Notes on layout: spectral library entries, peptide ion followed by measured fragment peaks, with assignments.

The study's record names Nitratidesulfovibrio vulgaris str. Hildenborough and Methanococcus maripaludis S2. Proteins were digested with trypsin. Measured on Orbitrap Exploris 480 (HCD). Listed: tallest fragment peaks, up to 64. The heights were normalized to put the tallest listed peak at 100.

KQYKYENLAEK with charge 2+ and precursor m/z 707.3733
101.072; 8 imm(Q)
101.108; 9 a1
110.072; 22
129.102; 100 y1-H2O
130.087; 15 y1-NH3
136.075; 7 imm(Y)
147.113; 34 y1
169.134; 5
175.119; 8
205.098; 6
222.124; 11
228.135; 6 int(NL)
235.119; 6
239.151; 22 b2-H2O
240.134; 28 b2-NH3
247.145; 6
257.161; 13 b2
258.144; 22 y2-H2O
276.156; 29 y2
290.147; 6
347.193; 23 y3
402.229; 11
403.201; 7 b3-NH3
420.225; 18 b3
460.278; 6 y4
520.783; 5
522.305; 20
548.321; 8 b4
574.325; 13 y5
598.207; 5
625.812; 5 b10-NH3^2
634.322; 25 b10^2
634.819; 36 y10-NH3^2
643.325; 16 y10^2
676.879; 5
689.349; 6
689.854; 10
690.357; 16
693.375; 5 b5-H2O
698.371; 9 precursor-H2O^2
698.864; 38 precursor-NH3^2
702.353; 5
702.829; 5
703.090; 7
703.350; 18
840.428; 6 b6
848.422; 4 y7-H2O
866.428; 38 y7
868.440; 5
882.438; 7
994.521; 27 y8
1011.485; 5
1012.495; 5
1067.561; 9 b8
1069.634; 5
1121.567; 6 b9-NH3
1122.550; 5
1138.587; 16 b9
1139.587; 20 b9+i
1157.587; 65 y9
1267.633; 14 b10
1268.625; 20 y10-NH3
1285.650; 14 y10
1312.632; 7
Posterior probability: 99%

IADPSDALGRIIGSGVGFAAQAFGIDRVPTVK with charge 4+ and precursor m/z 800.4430
101.072; 10 imm(Q)
102.056; 9
104.053; 7
110.072; 6
120.081; 31 imm(F)
129.103; 37 y1-H2O
136.076; 23
143.082; 10 int(AA)
147.114; 13 y1
157.134; 34 a2
185.094; 10 int(PS)
185.129; 36 b2
185.165; 6
201.125; 6 int(TV)
214.120; 7 int(GVG)
215.141; 8
300.120; 6 int(DPS)
300.157; 37 b3
444.284; 12 y4
566.332; 7 y10^2
665.878; 7 y12^2
666.380; 7 y12^2+i
701.406; 14 y13^2
725.656; 19 y29^4
725.907; 26 y29^4+i
749.908; 10
782.416; 6
785.420; 6
806.120; 6 y24^3
806.796; 8
807.918; 7
810.451; 10 y15^2
814.481; 6 y7
834.014; 6
838.964; 27 y16^2
843.827; 10 y25^3
867.509; 15 y26^3
867.830; 20
868.176; 7
868.474; 6
875.453; 7
905.840; 14 y27^3
917.007; 8 y18^2
931.481; 7
934.845; 21 y28^3
961.533; 13
967.205; 100 y29^3
968.468; 6
984.591; 9 y9
989.038; 23 y20^2
996.536; 6
1000.209; 6
1005.549; 43 y30^3
1024.528; 7
1029.225; 33 y31^3
1029.862; 35
1030.247; 9
1043.559; 6
1051.539; 9
1079.580; 7
1131.643; 11 y10
1202.692; 12 y11
1228.659; 11
1286.678; 6
Posterior probability: 99%

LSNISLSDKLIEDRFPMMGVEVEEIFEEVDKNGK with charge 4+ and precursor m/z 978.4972
102.055; 35 imm(E)
108.752; 14
120.081; 44 imm(F)
129.102; 57 y1-H2O
136.077; 22
147.113; 21 y1
173.129; 15 a2
201.125; 28 b2
229.118; 19 int(VE)
297.157; 15 b3-H2O
315.167; 50 b3
400.257; 25 a4
428.253; 19 b4
446.273; 31 y4
497.275; 14 b5-H2O
515.284; 14 b5
533.269; 30 y9^2
561.300; 30 y5
660.371; 27 y6
789.405; 42 y7
793.081; 14
900.451; 18 y8-H2O
918.455; 64 y8
928.466; 19 y32^4
928.721; 24 y32^4+i
928.970; 33 y32^4+2i
950.475; 46
950.732; 21
969.991; 22
972.494; 21
973.999; 24 precursor-H2O^4
974.245; 39 precursor-NH3^4
974.499; 38 precursor-NH3^4+i
1027.834; 14 y26^3
1046.030; 18 b18^2
1065.526; 100 y9
1074.547; 37 b19^2
1078.577; 14
1089.537; 18
1095.214; 17 y28^3
1110.570; 15
1124.088; 35 b20^2
1133.221; 17
1156.259; 15
1156.577; 14
1161.911; 69 y30^3
1178.618; 23 y10
1179.597; 23 b21-H2O^2
1180.616; 16
1188.606; 78 b21^2
1199.599; 14 y31^3
1231.636; 14
1237.609; 15 y32^3
1238.155; 24 b22^2
1238.634; 42
1267.628; 15
1302.667; 23 b23^2
1303.186; 31
1303.625; 29
1307.669; 20 y11
1308.651; 15
1367.189; 60 b24^2
1423.721; 27 b25^2
1436.676; 18 y12
Posterior probability: 99%